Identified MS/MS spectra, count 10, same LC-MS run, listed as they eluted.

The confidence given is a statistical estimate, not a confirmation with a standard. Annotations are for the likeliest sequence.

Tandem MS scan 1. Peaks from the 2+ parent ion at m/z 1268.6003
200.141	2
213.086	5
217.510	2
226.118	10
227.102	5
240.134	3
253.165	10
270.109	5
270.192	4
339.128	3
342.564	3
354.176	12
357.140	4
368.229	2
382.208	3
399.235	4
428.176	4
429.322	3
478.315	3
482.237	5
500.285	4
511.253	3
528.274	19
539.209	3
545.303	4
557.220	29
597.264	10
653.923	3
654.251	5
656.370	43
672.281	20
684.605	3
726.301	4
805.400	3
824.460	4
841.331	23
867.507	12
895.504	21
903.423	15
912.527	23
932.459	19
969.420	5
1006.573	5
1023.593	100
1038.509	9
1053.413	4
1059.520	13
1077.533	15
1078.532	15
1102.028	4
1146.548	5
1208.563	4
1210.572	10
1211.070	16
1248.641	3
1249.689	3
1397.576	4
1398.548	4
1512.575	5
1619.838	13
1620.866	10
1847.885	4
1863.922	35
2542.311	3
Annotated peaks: y7 = 672.28, b2 +LR = 270.19, b3 +E = 399.24, b4 +E = 528.27, b5 +K = 656.37, b7 +PA = 824.46, b8 +A = 895.50, b9 +K = 1023.59, b14 = 1619.84, b16 +ED = 1863.92, b16^2 = 932.46, b18^2 +PD = 1038.51, b22^2 = 1210.57, y2-H2O = 227.10, y6-H2O = 557.22, y13-NH3 = 1398.55, b2-NH3 = 253.17, b3-NH3 = 382.21, b4-NH3 = 511.25, b9-NH3 = 1006.57, b20-NH3^2 = 1102.03, a4 = 500.29, a8 = 867.51, internal AK = 200.14, internal DP = 213.09, internal PQ = 226.12, internal PAA = 240.13, internal PDG = 270.11, internal PQQ = 354.18, internal PDGS = 357.14, internal KPAA = 368.23, internal PDGSA = 428.18, internal PQQQ = 482.24, internal PQQQD = 597.26, internal PQQQDE = 726.30, b22^2 iso1 = 1211.07
Interpretation: LREEKPAAKPQQQDEDPDGSAEP with an M+1 precursor
Reliability: 0.99
Other possibilities: -

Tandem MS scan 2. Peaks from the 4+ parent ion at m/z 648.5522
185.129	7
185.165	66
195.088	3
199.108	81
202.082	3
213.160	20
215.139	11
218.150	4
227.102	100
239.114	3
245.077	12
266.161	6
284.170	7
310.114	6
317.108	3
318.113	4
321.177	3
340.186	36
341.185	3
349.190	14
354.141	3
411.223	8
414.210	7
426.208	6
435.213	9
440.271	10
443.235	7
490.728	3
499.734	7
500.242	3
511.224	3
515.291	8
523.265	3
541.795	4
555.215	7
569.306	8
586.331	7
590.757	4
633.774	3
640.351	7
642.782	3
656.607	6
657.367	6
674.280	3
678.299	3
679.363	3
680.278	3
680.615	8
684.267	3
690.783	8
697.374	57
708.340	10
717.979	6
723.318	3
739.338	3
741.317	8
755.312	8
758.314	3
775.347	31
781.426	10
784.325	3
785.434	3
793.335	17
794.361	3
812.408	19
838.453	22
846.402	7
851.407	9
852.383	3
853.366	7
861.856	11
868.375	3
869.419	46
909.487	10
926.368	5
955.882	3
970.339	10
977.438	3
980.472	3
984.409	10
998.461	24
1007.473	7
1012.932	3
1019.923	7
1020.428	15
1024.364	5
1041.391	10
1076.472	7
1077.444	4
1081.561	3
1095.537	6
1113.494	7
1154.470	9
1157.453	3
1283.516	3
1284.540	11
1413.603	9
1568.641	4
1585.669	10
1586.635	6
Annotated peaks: y2 +HK = 284.17, y3 +R = 440.27, y4 +E = 569.31, y5 +A = 640.35, y6 +G = 697.37, y6^2 = 349.19, y7 +D = 812.41, y8 +G = 869.42, y8^2 = 435.21, y9 +E = 998.46, y9^2 = 499.73, y10 +D = 1113.49, y12 +GN = 1284.54, y12^2 = 642.78, y13 +E = 1413.60, y15^2 +GD = 793.34, y16^2 +H = 861.86, y18^2 +ST = 955.88, y19^2 +G = 984.41, y19^3 = 656.61, y20^2 +A = 1019.92, y20^3 = 680.28, y21^2 +L = 1076.47, y21^3 = 717.98, b2 +IV = 213.16, b15^2 = 739.34, y2-H2O = 266.16, y6-H2O = 679.36, y6-H2O^2 = 340.19, y8-H2O = 851.41, y8-NH3 = 852.38, y8-H2O^2 = 426.21, y9-H2O^2 = 490.73, y12-H2O^2 = 633.77, y15-H2O^2 = 784.33, a2 = 185.17, internal LA = 185.13, internal HG = 195.09, internal PE-CO = 199.11, internal PE = 227.10, internal TH = 239.11, internal DE = 245.08, internal HGD = 310.11, internal PELA = 411.22, internal GAER = 414.21, y20^3 iso1 = 680.62, y20^2 iso1 = 1020.43
Interpretation: IVPELAGSTHGDEGNDEGDGAERHK with an M+1 precursor
Reliability: 0.99
Other possibilities: -

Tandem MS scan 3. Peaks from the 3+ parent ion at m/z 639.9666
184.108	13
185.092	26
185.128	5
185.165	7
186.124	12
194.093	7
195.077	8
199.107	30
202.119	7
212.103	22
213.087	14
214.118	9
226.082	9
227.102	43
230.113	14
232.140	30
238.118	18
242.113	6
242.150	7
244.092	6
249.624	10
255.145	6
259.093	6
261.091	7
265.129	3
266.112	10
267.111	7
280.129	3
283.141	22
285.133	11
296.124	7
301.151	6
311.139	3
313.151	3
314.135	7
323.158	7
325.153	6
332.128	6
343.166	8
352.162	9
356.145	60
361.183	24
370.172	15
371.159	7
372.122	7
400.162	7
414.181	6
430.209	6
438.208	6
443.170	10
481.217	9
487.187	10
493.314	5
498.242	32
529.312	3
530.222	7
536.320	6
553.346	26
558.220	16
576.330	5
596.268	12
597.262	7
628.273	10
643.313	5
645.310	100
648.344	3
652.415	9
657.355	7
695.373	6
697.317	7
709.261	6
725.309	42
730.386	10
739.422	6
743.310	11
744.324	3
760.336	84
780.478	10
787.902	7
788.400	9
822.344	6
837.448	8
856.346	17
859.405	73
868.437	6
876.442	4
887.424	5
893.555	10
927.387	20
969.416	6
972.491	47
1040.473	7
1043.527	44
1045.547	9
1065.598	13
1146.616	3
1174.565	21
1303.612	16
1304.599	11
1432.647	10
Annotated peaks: y2 +GR = 232.14, y3 +E = 361.18, y4 +H = 498.24, y4^2 = 249.62, y5 +F = 645.31, y5^2 = 323.16, y6 +D = 760.34, y7 +V = 859.41, y7^2 = 430.21, y8 +L = 972.49, y9 +A = 1043.53, y10 +M = 1174.57, y11 +E = 1303.61, y12 +E = 1432.65, b2 +QT = 230.11, b3 +A = 301.15, y4-NH3 = 481.22, b2-H2O = 212.10, b2-NH3 = 213.09, b3-H2O = 283.14, b4-H2O = 370.17, b4-NH3 = 371.16, b6-H2O = 596.27, b7-H2O = 725.31, b8-H2O = 856.35, b9-H2O = 927.39, b10-H2O = 1040.47, a2 = 202.12, internal SP = 185.09, internal AL = 185.13, internal PE-CO = 199.11, internal PE = 227.10, internal EE = 259.09, internal EM = 261.09, internal HE = 267.11, internal FH = 285.13, internal SPE-H2O = 296.12, internal SPE = 314.14, internal EMA = 332.13, internal PEE = 356.15, internal DFH = 400.16, internal PEEM = 487.19, internal PEEMA = 558.22
Interpretation: QTASPEEMALVDFHEGR with an M+1 precursor
Reliability: 0.99
Other possibilities: -

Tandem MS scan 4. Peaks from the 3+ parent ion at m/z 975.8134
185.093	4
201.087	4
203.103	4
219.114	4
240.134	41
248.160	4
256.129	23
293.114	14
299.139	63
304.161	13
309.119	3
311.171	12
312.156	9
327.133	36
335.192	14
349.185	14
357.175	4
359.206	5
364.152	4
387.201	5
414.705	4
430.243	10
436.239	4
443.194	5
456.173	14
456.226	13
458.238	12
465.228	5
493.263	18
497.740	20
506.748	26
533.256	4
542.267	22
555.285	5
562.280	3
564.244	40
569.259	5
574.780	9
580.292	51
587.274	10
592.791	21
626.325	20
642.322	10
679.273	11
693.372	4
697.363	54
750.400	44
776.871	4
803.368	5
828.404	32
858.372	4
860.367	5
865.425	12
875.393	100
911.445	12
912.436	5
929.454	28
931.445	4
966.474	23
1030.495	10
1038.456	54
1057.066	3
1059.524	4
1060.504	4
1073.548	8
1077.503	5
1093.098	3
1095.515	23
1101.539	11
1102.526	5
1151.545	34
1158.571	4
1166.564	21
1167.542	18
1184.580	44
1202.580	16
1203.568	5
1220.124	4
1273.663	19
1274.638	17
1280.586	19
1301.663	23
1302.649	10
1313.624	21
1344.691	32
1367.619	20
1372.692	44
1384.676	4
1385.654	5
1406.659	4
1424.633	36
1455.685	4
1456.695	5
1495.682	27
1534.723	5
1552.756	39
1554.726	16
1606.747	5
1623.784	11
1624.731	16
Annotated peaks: y2 +TK = 248.16, y3 +S = 335.19, y4 +T = 436.24, y5 +G = 493.26, y6 +S = 580.29, y7 +I = 693.37, y8 +G = 750.40, y9 +D = 865.43, y10 +T = 966.47, y11 +E = 1095.52, y12 +A = 1166.56, y13 +F = 1313.62, y14 +A = 1384.68, y15 +A = 1455.69, y16 +P = 1552.76, y16^2 = 776.87, y17 +A = 1623.78, b5 = 555.29, b6 +A = 626.33, b7 +A = 697.36, b7^2 = 349.19, b8 +M = 828.40, b8^2 = 414.71, b9 +T = 929.45, b9^2 = 465.23, b10 +T = 1030.50, b11 +A = 1101.54, b12 +T = 1202.58, b13 +V = 1301.66, b14 +A = 1372.69, y6-H2O = 562.28, y11-H2O = 1077.50, y12-H2O^2 = 574.78, y14-NH3 = 1367.62, y16-H2O = 1534.72, y17-NH3 = 1606.75, b9-H2O = 911.45, b9-NH3 = 912.44, b9-H2O^2 = 456.23, b10-H2O^2 = 506.75, b11-H2O^2 = 542.27, b12-H2O = 1184.58, b12-H2O^2 = 592.79, b13-H2O^2 = 642.32, a13 = 1273.66, a14 = 1344.69, internal TT-H2O = 185.09, internal AE = 201.09, internal TT = 203.10, internal AF = 219.11, internal APA = 240.13, internal APAA = 311.17, internal PAAF = 387.20, internal PAAFA = 458.24, y15 iso1 = 1456.70
Interpretation: REPTAAAMTTATVAPAAFAETDGISGTSTK with an M+1 precursor
Reliability: 0.99
Other possibilities: -

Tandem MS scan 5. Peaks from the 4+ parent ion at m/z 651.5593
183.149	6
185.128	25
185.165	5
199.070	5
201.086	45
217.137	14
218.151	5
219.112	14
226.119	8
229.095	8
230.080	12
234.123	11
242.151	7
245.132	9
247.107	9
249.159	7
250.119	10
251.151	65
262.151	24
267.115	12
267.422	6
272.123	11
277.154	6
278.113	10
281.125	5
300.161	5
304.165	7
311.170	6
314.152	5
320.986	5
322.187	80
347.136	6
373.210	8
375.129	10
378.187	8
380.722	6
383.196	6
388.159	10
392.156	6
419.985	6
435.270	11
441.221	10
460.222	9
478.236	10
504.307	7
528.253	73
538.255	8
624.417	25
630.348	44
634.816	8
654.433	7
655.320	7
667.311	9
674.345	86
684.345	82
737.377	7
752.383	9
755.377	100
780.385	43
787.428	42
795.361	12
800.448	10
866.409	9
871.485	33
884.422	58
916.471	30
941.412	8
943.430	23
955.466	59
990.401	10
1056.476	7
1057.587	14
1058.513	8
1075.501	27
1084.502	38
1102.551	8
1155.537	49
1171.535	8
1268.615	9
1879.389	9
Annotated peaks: y2 +ER = 304.17, y3 +H = 441.22, y4 +S = 528.25, y6 +GV = 684.35, y7 +A = 755.38, y7^2 = 378.19, y8 +E = 884.42, y9 +A = 955.47, y9^2 = 478.24, y10 +E = 1084.50, y11 +A = 1155.54, y12 +L = 1268.62, y12^2 = 634.82, b2 +LH = 251.15, b3 +A = 322.19, b4 +I = 435.27, b7 +SEE = 780.39, b10 +YNN = 1171.54, y6-NH3 = 667.31, y7-H2O = 737.38, y8-H2O = 866.41, internal AI = 185.13, internal AE = 201.09, internal NN = 229.10, internal YL-CO = 249.16, internal YN-CO = 250.12, internal AEA = 272.12, internal YL = 277.15, internal YN = 278.11, internal YNN = 392.16
Interpretation: LHAISEEYNNYLAEAEAGVSHER with an M+1 precursor
Reliability: 0.95
Other possibilities: -

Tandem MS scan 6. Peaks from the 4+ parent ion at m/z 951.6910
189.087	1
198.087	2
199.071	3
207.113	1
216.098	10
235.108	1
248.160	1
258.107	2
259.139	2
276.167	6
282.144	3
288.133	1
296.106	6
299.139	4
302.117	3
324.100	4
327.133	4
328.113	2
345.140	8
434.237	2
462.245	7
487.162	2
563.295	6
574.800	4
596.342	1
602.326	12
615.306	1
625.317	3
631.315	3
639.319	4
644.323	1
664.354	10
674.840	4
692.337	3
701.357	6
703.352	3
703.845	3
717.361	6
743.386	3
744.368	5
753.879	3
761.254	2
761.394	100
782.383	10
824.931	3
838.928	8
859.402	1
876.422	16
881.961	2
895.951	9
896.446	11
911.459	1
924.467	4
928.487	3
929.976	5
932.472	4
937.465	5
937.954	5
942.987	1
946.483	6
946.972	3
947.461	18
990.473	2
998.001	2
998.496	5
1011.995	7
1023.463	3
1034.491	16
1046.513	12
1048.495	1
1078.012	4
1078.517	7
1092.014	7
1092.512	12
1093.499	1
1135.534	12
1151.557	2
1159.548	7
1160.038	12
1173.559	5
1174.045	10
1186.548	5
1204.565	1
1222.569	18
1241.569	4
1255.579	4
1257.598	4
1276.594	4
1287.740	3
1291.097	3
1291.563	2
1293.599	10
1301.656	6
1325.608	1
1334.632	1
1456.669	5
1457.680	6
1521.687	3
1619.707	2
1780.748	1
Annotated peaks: y2 +TR = 276.17, y3 +W = 462.25, y4 +T = 563.30, y6 +PT = 761.39, y7 +D = 876.42, y8 +A = 947.46, y9 +S = 1034.49, y10 +T = 1135.53, y11 +S = 1222.57, y12 +A = 1293.60, y13 +Y = 1456.67, b4 = 596.34, b10^2 = 574.80, b11^2 +E = 639.32, b12^2 +A = 674.84, b13^2 +G = 703.35, b14^2 +T = 753.88, b15^2 +G = 782.38, b16^2 +L = 838.93, b17^2 +N = 895.95, b18^2 +T = 946.48, b18^3 = 631.32, b19^2 +M = 1012.00, b20^2 +C(cam) = 1092.01, b21^2 +Y = 1173.56, y2-NH3 = 259.14, y6-H2O = 743.39, y6-NH3 = 744.37, y7-NH3 = 859.40, y11-H2O = 1204.57, y12-NH3 = 1276.59, b18-H2O^2 = 937.47, b18-NH3^2 = 937.95, b24-NH3^2 = 1325.61, internal ST = 189.09, internal NT-H2O = 198.09, internal YA-CO = 207.11, internal NT = 216.10, internal YA = 235.11, internal EAG = 258.11, internal TW = 288.13, internal C(cam)Y-CO = 296.11, internal YY-CO = 299.14, internal C(cam)Y = 324.10, internal YY = 327.13, internal C(cam)YY = 487.16, b17^2 iso1 = 896.45, b20^2 iso1 = 1092.51, y13 iso1 = 1457.68
Interpretation: RWPRPSAPAEEAGTGLNTMC(cam)YYASTSADPTTWTR with an M+2 precursor
Reliability: 0.95
Other possibilities: -

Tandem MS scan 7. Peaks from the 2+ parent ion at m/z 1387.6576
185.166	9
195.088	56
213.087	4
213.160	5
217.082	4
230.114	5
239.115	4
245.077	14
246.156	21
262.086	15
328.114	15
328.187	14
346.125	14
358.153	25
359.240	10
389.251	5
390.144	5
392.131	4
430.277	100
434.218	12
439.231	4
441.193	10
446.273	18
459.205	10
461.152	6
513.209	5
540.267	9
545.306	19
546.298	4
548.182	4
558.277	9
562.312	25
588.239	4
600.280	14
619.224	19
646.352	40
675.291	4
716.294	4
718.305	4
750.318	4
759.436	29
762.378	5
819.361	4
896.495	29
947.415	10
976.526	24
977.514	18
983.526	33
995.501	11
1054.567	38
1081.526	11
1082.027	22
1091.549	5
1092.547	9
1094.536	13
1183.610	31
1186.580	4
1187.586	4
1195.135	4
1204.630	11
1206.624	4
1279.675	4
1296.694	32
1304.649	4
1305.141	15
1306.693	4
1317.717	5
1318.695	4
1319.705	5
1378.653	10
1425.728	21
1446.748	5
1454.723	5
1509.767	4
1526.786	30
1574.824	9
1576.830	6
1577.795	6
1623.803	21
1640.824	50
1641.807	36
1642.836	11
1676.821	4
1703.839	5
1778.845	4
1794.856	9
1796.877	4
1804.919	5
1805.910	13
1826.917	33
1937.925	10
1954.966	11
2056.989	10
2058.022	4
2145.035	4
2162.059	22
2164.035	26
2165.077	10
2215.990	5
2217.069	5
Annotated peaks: y2 +AR = 246.16, y3 +I = 359.24, y4 +A = 430.28, y5 +D = 545.31, y6 +T = 646.35, y7 +I = 759.44, y8 +H = 896.50, y9 +S = 983.53, y10 +A = 1054.57, y11 +E = 1183.61, y12 +L = 1296.69, y13 +E = 1425.73, y14 +T = 1526.79, y15 +N = 1640.82, y16 +W = 1826.92, y17 +Q = 1954.97, b2 +VL = 213.16, b3 +D = 328.19, b5 +ET = 558.28, b6 +C(cam) = 718.31, b7 +T = 819.36, b8 +Q = 947.42, y12-NH3 = 1279.68, y14-NH3 = 1509.77, y15-NH3 = 1623.80, y17-NH3 = 1937.93, b5-H2O = 540.27, a2 = 185.17, precursor-NH3^2 = 1378.65, internal TD = 217.08, internal TQ = 230.11, internal DE = 245.08, internal TC(cam) = 262.09, internal DET-H2O = 328.11, internal DET = 346.13, internal C(cam)TQ = 390.14, internal SHIT = 439.23, internal LDET = 459.21
Interpretation: VLDETC(cam)TQWNTELEASHITDAIAR with an M+1 precursor
Reliability: 0.99
Other possibilities: -

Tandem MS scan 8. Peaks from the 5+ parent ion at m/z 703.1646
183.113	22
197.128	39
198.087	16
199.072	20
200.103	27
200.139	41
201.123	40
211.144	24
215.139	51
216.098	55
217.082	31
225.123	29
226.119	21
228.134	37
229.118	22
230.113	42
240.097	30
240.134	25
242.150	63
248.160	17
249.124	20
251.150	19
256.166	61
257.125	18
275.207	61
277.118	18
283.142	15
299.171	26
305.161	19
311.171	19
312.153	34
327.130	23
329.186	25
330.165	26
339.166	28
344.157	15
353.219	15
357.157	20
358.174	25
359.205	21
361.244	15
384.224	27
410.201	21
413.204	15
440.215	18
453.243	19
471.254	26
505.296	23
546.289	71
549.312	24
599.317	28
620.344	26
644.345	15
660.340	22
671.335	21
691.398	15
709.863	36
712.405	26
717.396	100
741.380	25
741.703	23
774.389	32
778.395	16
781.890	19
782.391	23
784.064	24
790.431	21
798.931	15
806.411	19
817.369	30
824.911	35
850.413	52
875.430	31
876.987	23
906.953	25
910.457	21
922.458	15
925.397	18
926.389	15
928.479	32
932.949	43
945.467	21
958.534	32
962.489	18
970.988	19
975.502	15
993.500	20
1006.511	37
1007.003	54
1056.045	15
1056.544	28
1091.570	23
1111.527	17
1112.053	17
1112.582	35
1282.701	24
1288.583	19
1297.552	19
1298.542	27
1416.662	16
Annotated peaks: y2 +KK = 275.21, y4 +TE = 505.30, y6 +SV = 691.40, y7 +D = 806.41, y9 +ER = 1091.57, y9^2 = 546.29, y11^2 +ID = 660.34, y13^2 +QD = 781.89, y14^2 +H = 850.41, y15^2 +L = 906.95, y16^2 +Q = 970.99, y17^2 +A = 1006.51, y17^3 = 671.34, y18^2 +V = 1056.05, b3 +AAL = 256.17, b4 +Q = 384.22, b5 +S = 471.25, b6 +Q = 599.32, b7 +L = 712.41, b9 +TD = 928.48, y16-NH3^2 = 962.49, b5-H2O = 453.24, b9-H2O = 910.46, internal QVA = 299.17, internal LTD-H2O = 312.15, internal LTD = 330.17, internal QSQ = 344.16, internal TQQ = 358.17, y13^2 iso1 = 782.39, y18^2 iso1 = 1056.54
Interpretation: AALQSQLTDLTQQVAQLHQDIDERDSVTEKK with an M+3 precursor
Reliability: 0.90
Other possibilities: -

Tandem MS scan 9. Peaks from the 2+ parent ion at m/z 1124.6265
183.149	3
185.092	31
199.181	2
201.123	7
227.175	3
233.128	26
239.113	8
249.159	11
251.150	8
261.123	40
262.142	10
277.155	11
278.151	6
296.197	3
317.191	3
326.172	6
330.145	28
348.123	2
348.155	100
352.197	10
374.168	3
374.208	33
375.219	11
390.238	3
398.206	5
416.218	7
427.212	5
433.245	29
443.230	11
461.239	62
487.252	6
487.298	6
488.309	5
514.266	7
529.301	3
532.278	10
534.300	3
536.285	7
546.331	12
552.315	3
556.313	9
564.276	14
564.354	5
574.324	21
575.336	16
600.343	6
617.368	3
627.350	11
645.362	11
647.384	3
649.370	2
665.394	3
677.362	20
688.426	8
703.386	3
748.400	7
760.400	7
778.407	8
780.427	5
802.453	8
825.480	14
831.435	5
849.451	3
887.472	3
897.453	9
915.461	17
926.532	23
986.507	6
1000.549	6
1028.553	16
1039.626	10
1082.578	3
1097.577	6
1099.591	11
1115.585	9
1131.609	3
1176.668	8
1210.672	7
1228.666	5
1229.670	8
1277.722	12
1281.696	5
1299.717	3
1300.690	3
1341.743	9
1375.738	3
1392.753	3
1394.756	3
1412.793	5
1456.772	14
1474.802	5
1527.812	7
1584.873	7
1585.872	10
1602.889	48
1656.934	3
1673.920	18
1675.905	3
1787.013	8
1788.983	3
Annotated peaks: y2 +DK = 262.14, y3 +L = 375.22, y4 +L = 488.31, y5 +S = 575.34, y6 +L = 688.43, y7 +H = 825.48, y8 +T = 926.53, y9 +L = 1039.63, y10 +H = 1176.67, y11 +T = 1277.72, y12 +D = 1392.75, y14 +PL = 1602.89, y15 +A = 1673.92, y16 +L = 1787.01, b2 +SP = 185.09, b3 +Y = 348.16, b4 +L = 461.24, b5 +L = 574.32, b6 +A = 645.36, y12-NH3 = 1375.74, y14-H2O = 1584.87, y14-NH3 = 1585.87, b3-H2O = 330.15, b4-H2O = 443.23, b5-H2O = 556.31, b6-H2O = 627.35, a4 = 433.25, a5 = 546.33, a6 = 617.37, internal LL-CO = 199.18, internal LS = 201.12, internal LL = 227.18, internal PY-CO = 233.13, internal TH = 239.11, internal YL-CO = 249.16, internal HL = 251.15, internal PY = 261.12, internal YL = 277.16, internal PLD = 326.17, internal THL = 352.20, internal PYL = 374.21, internal YLL = 390.24, internal PLDTH = 564.28, internal PLDTHL = 677.36
Interpretation: SPYLLAPLDTHLTHLSLLDK with an M+1 precursor
Reliability: 0.99
Other possibilities: -

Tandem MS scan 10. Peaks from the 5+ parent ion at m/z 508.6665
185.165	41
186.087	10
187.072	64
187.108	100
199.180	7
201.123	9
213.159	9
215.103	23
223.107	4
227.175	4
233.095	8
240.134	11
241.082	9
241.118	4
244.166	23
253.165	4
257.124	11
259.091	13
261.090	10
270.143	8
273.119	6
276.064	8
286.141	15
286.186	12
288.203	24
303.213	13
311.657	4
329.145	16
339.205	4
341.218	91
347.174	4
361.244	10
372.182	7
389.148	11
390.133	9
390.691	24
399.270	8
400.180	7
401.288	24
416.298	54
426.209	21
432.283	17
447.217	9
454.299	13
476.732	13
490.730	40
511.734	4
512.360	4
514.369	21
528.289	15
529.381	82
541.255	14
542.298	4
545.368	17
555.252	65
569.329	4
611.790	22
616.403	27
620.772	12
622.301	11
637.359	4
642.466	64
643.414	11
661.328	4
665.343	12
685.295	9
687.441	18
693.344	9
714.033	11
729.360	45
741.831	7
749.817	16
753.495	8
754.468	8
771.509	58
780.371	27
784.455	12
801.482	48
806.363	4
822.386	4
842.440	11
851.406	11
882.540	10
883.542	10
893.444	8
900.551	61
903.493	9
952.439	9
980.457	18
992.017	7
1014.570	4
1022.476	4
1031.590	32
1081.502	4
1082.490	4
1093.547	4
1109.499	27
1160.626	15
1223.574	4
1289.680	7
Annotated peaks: y2 +RK = 303.21, y3 +I = 416.30, y4 +L = 529.38, y5 +L = 642.47, y6 +E = 771.51, y7 +E = 900.55, y8 +M = 1031.59, y9 +E = 1160.63, y10 +E = 1289.68, y18^3 = 714.03, b2 +DA = 187.07, b3 +V = 286.14, y2-NH3 = 286.19, y3-NH3 = 399.27, y4-NH3 = 512.36, y6-H2O = 753.50, y7-H2O = 882.54, y8-NH3 = 1014.57, internal SAN = 273.12, internal EEM = 390.13, y7-H2O iso1 = 883.54
Interpretation: DAVISANVRHDAEEMEELLIRK with an M+1 precursor
Reliability: 0.95
Other possibilities: -

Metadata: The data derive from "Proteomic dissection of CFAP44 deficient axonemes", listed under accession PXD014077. organism=Leishmania mexicana MHOM/GT/2001/U1103. Promastigotes extracted with 1% octylglucoside, then 1M NaCl; flagellar skeletons purified by sucrose gradient centrifugation; FASP tryptic digestion; LC-MS/MS on Q Exactive; label-free quantitation (SINQ). Recorded for this sample: strain: MHOM/GT/2001/U1103 Cas9 T7; material: flagellar skeletons (axonemes) of promastigotes; genotype: parental (Cas9 T7); extract: detergent- and salt-insoluble flagellar skeleton fraction. The digesting enzyme was trypsin. Acquisition: HCD on Q Exactive.